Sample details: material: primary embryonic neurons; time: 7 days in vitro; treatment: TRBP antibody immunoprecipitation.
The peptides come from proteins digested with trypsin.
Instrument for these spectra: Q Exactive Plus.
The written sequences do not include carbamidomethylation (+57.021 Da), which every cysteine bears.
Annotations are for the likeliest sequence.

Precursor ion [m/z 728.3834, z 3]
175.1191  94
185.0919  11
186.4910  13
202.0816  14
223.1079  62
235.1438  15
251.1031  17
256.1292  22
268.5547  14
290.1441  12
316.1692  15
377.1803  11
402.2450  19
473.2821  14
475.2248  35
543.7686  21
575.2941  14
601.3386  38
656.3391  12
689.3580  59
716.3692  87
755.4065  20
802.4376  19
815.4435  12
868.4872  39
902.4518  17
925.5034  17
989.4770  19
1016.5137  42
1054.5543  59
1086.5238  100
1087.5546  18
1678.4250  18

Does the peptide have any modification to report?
No modifications to list.

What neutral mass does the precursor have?
The m/z less the proton mass (1.00728), all multiplied by 3, is 2182.128 Da.

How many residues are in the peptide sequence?
20 residues long.

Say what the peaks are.
175.1191	y1
402.2450	y4
473.2821	y5
601.3386	y6
716.3692	y7
815.4435	y8
1016.5137	y10
656.3391	b5
755.4065	b6
868.4872	b7
925.5034	b8
1054.5543	b9
202.0816	internal SN

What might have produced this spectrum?
QLREEVLGELSNVDQAAGVR 0.99
Apparently also in the isolation window: VYNFCAQDVPSAQQWVDR [z=3] - y2 290.1441, b3 377.1803, y4 575.2941, y7 902.4518, y8 989.4770